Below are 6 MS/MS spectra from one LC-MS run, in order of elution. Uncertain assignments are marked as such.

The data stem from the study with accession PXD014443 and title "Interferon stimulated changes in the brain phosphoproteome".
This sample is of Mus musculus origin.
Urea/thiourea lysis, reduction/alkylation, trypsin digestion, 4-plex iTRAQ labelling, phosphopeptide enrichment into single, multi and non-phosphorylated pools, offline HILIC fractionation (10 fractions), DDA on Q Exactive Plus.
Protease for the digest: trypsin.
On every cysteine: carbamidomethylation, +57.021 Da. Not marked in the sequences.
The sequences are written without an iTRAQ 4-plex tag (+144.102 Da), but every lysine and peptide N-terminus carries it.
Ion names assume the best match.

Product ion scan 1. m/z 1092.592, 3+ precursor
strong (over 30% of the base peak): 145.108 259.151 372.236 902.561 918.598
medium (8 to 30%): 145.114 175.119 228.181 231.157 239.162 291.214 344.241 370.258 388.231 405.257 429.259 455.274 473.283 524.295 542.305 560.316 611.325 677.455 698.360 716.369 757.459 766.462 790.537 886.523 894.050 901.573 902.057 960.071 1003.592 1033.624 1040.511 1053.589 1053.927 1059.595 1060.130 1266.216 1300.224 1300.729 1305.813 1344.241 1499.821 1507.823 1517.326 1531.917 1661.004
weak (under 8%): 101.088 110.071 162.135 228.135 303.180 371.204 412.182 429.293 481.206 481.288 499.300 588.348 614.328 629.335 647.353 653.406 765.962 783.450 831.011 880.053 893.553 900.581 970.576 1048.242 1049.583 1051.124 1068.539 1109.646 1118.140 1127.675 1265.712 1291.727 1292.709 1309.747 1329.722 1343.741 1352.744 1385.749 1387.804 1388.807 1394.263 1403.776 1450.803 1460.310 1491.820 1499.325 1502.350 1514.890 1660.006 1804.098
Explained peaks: y1 +K 291.214, y2 +N 405.257, y3 +K 677.455, y4 +L 790.537, y5 +Q 918.598, y6 +D 1033.624, y7 +K 1305.813, y9 +PE 1531.917, y9++ 766.462, y10 +K 1804.098, y10++ 902.561, y11++ +D 960.071, y12++ +S 1003.592, y13++ +I 1060.130, b1 +N 259.151, b2 +L 372.236, b3 +T 473.283, b4 +S 560.316, b5 +S 647.353, y2-NH3 388.231, y5-NH3 901.573, y9-NH3 1514.890, y9-H2O++ 757.459, y10-H2O++ 893.553, y10-NH3++ 894.050, y13-H2O++ 1051.124, y17-H3PO4++ 1265.712, y19-H3PO4++ 1352.744, b3-H2O 455.274, b4-H2O 542.305, b5-H2O 629.335, b6-H3PO4 716.369, a1 231.157, a2 344.241, precursor-H3PO4+++ 1059.595, int. LN 228.135, int. KP 370.258, int. KPE-H2O 481.288, int. KPE 499.300, int. ISDK 588.348, int. DKPE 614.328, tag ion 145.108, y17-H3PO4++ iso1 1266.216
Plausible peptides: {"NLTSSS(ph)LNDISDKPEKDQLKNK at M+1": "moderate", "NLTSSS(ph)LN(deam)DISDKPEKDQLKNK": "very low", "NLTSS(ph)SLNDISDKPEKDQLKNK at M+1": "very low"}
Source protein: Electrogenic sodium bicarbonate cotransporter 1 (Slc4a4, O88343); Protein positions: 252-273

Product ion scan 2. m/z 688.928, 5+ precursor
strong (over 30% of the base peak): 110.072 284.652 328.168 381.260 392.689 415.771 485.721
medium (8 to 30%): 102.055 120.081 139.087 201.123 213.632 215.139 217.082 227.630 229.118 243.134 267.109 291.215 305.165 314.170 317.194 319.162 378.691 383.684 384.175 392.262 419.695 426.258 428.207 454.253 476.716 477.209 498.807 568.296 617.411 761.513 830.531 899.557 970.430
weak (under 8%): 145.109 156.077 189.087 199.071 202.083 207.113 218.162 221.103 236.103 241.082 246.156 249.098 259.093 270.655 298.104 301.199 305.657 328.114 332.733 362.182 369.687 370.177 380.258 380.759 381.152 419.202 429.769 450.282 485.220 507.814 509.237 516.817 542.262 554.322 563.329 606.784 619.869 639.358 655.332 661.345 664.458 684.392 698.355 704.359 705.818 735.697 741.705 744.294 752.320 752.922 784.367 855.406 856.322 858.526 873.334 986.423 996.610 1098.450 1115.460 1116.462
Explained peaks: y1 +K 291.215, y2 +T 392.262, y3 +K 664.458, y3++ 332.733, y4 +P 761.513, y4++ 381.260, b1 +T 246.156, b2 +A 317.194, b3 +H 454.253, b3++ 227.630, b4 +N 568.296, b4++ 284.652, b5 +S 655.332, b5++ 328.168, b6 +E 784.367, b6++ 392.689, b7 +A 855.406, b7++ 428.207, b8 +D 970.430, b8++ 485.721, b9++ +L 542.262, b10++ +E 606.784, y5-H3PO4 830.531, y5-H3PO4++ 415.771, y7-H3PO4++ 507.814, b5-H2O++ 319.162, b6-H2O++ 383.684, b6-NH3++ 384.175, b7-H2O++ 419.202, b7-NH3++ 419.695, b8-H2O++ 476.716, b8-NH3++ 477.209, b12-H2O++ 705.818, a1 218.162, a3 426.258, int. SE-CO 189.087, int. SE-H2O 199.071, int. DL-CO 201.123, int. NS 202.083, int. LE-CO 215.139, int. SE 217.082, int. DL 229.118, int. EE-H2O 241.082, int. LE 243.134, int. EH-H2O 249.098, int. EE 259.093, int. EH 267.109, int. NEH 381.152, int. EHEL 509.237, imm(E) 102.055, imm(H) 110.072, imm(F) 120.081, tag ion 145.109
Plausible peptides: {"TAHNSEADLEESFNEHELEPSS(ph)PKTK at M+2": "moderate", "TAHNSEADLEES(ph)FNEHELEPSSPKTK at M+2": "very low"}
These differ only in where the modification sits.
Source protein: PHD finger protein 6 (Phf6, Q9D4J7); Protein positions: 134-159

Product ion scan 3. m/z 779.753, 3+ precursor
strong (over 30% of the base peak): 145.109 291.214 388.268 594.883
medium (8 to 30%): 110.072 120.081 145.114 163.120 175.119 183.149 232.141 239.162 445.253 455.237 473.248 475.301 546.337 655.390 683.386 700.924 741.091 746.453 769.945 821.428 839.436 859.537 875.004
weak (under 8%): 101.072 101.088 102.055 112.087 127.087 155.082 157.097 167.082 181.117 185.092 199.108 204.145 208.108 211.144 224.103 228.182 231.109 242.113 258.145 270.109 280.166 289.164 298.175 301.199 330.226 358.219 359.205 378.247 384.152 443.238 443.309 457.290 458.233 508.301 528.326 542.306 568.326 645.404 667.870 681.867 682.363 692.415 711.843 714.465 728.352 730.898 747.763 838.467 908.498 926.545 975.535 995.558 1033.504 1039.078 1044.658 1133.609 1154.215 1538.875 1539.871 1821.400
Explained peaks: y1 +K 291.214, y2 +P 388.268, y3 +S 475.301, y4 +A 546.337, y5 +V 645.404, y6 +T 746.453, y7 +L 859.537, y9++ +GK 594.883, y11++ +PN(deam) 700.924, b1 +S 232.141, b2 +G 289.164, b4 +PS 473.248, b6 +PL 683.386, y3-H2O 457.290, y4-H2O 528.326, y11-NH3++ 692.415, b4-H2O 455.237, b8-H3PO4 839.436, a1 204.145, a3 358.219, a4 445.253, a6 655.390, int. GP-CO 127.087, int. GP 155.082, int. PS-CO 157.097, int. PS-H2O 167.082, int. PL-CO 183.149, int. PS 185.092, int. PL 211.144, int. GPS-H2O 224.103, int. GPS 242.113, int. VAS 258.145, int. PN(deam)G 270.109, int. SPL-H2O 280.166, int. SPL 298.175, int. GK 330.226, int. GKL 443.309, int. PN(deam)GK 542.306, tag ion 145.109
Plausible peptides: {"SGPSPLS(ph)SPN(deam)GKLTVASPK": "high"}
Modified residues: phosphorylation on S7 and deamidation on N10; Cleavages seen: 13 of 18; Source protein: Ankyrin repeat domain-containing protein 17 (Ankrd17, Q99NH0); Protein positions: 1689-1707; Stretches of unproven order: P3-S4, P5-L6, S7-S8, P9-N10, G11-K12

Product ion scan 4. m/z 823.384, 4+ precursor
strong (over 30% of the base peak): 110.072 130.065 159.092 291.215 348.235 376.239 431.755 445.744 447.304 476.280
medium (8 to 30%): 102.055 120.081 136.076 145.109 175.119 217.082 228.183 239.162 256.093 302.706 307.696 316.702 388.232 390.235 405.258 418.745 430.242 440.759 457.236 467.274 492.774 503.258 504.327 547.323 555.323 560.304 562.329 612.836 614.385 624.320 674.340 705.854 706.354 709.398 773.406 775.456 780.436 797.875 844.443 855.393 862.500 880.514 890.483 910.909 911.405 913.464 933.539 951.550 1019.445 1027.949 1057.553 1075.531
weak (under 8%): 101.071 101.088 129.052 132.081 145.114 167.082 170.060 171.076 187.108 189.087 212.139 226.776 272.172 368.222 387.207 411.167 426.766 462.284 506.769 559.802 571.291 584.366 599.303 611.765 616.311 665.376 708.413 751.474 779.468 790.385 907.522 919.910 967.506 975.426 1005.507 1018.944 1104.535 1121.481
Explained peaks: y1 +K 291.215, y2 +N 405.258, y3 +V 504.327, y5 +RD 775.456, y5++ 388.232, y6 +D 890.483, y6++ 445.744, y7 +D 1005.507, y7++ 503.258, y8++ +I 559.802, y9++ +E 624.320, y10++ +Y 705.854, b3++ +KNT 316.702, b4 +F 779.468, b4++ 390.235, b5 +T 880.514, b5++ 440.759, b6 +A 951.550, b6++ 476.280, b8++ +WS 612.836, y12-H3PO4++ 797.875, y13-H3PO4++ 855.393, y14-H3PO4++ 919.910, y16-H3PO4++ 1027.949, b3-H2O 614.385, b3-H2O++ 307.696, b5-H2O 862.500, b5-H2O++ 431.755, b6-H2O 933.539, b6-H2O++ 467.274, b11-H2O++ 790.385, a4 751.474, int. SE-CO 189.087, int. SE 217.082, imm(E) 102.055, imm(F) 120.081, imm(Y) 136.076, imm(W) 159.092, tag ion 145.109, y8++ iso1 560.304, y10++ iso1 706.354
Plausible peptides: {"KNTFTAWSEEDS(ph)DYEIDDRDVNK at M+1": "very high"}
Modified residues: phosphorylation on S12; Cleavages seen: 14 of 22; Source protein: La-related protein 1 (Larp1, Q6ZQ58); Protein positions: 597-619; Stretches of unproven order: K1-T3, W7-S8, E9-D13, R19-D20

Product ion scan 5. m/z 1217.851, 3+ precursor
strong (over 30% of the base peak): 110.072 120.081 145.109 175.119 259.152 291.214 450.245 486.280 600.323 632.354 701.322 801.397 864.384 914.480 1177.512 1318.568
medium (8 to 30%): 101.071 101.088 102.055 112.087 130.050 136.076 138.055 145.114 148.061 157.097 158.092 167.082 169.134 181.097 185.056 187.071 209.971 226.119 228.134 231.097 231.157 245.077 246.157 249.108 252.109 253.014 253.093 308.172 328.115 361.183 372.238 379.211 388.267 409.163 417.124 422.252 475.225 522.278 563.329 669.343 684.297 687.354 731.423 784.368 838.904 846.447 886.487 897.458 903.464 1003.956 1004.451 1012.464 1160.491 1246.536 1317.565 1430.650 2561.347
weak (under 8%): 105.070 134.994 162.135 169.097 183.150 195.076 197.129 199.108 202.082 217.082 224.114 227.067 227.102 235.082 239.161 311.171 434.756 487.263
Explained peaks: y1 +R 175.119, y3 +GE 361.183, y3++ 181.097, y4 +N 475.225, y6 +PE 701.322, y7 +Y 864.384, y10 +PSE 1177.512, b1 +N 259.152, b2 +L 372.238, b3 +N 486.280, b4 +N 600.323, b5 +S 687.354, b6 +N 801.397, b7 +L 914.480, y1-NH3 158.092, y6-NH3 684.297, y10-NH3 1160.491, y11-H3PO4 1246.536, y12-H3PO4 1317.565, y13-H3PO4 1430.650, b5-H2O 669.343, b6-NH3 784.368, b7-NH3 897.458, b17-H3PO4++ 1012.464, a1 231.157, a7 886.487, int. PV-CO 169.134, int. GE 187.071, int. PV 197.129, int. PE-CO 199.108, int. NS 202.082, int. SE 217.082, int. NH-CO 224.114, int. ED-H2O 227.067, int. PE 227.102, int. LN 228.134, int. ED 245.077, int. NH 252.109, int. HD 253.093, int. PVN 311.171, imm(E) 102.055, imm(H) 110.072, imm(R-NH3) 112.087, imm(F) 120.081, imm(Y) 136.076, tag ion 145.109, y12-H3PO4 iso1 1318.568
Plausible peptides: {"NLNNSNLFS(ph)PVNHDSEDLAS(ph)PSEYPENGER at M+2": "high"}
Modified residues: phosphorylation on S9 and phosphorylation on S20; Cleavages seen: 13 of 29; Source protein: Nuclear pore complex protein Nup98-Nup96 (Nup98, Q6PFD9); Protein positions: 604-633; Stretches of unproven order: F8-S20, P21-E23, P25-E26, G28-E29

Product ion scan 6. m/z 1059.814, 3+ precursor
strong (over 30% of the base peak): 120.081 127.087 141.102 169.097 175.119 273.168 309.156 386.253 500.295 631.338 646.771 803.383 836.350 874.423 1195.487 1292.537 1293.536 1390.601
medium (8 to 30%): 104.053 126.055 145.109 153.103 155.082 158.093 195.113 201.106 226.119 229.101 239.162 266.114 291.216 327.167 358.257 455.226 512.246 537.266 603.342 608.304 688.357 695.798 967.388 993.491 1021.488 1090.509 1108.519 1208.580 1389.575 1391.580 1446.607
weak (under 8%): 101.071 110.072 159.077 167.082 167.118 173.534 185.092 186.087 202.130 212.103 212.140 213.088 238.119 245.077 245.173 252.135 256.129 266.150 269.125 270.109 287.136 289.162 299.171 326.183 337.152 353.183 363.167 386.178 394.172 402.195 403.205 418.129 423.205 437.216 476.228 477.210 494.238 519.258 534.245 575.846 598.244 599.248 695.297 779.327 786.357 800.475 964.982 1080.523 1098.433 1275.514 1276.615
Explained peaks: y1 +R 175.119, y2 +N 289.162, y3 +N 403.205, y4 +M 534.245, y6 +MN 779.327, y7 +G 836.350, y8 +M 967.388, y9 +M 1098.433, y10 +P 1195.487, y10++ 598.244, y11 +P 1292.537, y11++ 646.771, y12 +P 1389.575, y12++ 695.297, y13 +G 1446.607, b1 +G 202.130, b2 +A 273.168, b3 +I 386.253, b4 +N 500.295, b5 +M 631.338, b6 +G 688.357, b7 +D 803.383, b8 +A 874.423, b9 +F 1021.488, b10 +S 1108.519, b12 +PA 1276.615, y1-NH3 158.093, y3-NH3 386.178, y11-NH3 1275.514, b7-NH3 786.357, b10-H2O 1090.509, a2 245.173, a3 358.257, a5 603.342, a9 993.491, a10 1080.523, int. GP-CO 127.087, int. PA-CO 141.102, int. GP 155.082, int. GT 159.077, int. SP-H2O 167.082, int. PP-CO 167.118, int. PA 169.097, int. SP 185.092, int. QG 186.087, int. PP 195.113, int. PM-CO 201.106, int. PAG 226.119, int. PM 229.101, int. SPA-H2O 238.119, int. GPP 252.135, int. SPA 256.129, int. PAP 266.150, int. GTQ-H2O 269.125, int. GTQ 287.136, int. AIN 299.171, int. PAGT 327.167, int. SPAP 353.183, int. PPPM 423.205, int. PAGTQ 455.226, int. PAGTQG 512.246, imm(Q) 101.071, imm(M) 104.053, imm(F) 120.081, tag ion 145.109, y12++ iso1 695.798, y11 iso1 1293.536
Plausible peptides: {"GAINMGDAFSPAPAGTQGPPPMMGMNMNNR at M+1": "high", "GAINMGDAFSPAPAGTQ(deam)GPPPMMGMNMNNR": "very low"}
Deamidation and a 13C precursor both add about 1 Da.
Modified residues: only the fixed ones; Cleavages seen: 23 of 29; Source protein: Paraspeckle component 1 (Pspc1, Q8R326); Protein positions: 400-429; Stretches of unproven order: P11-A12, P13-Q17, M25-N26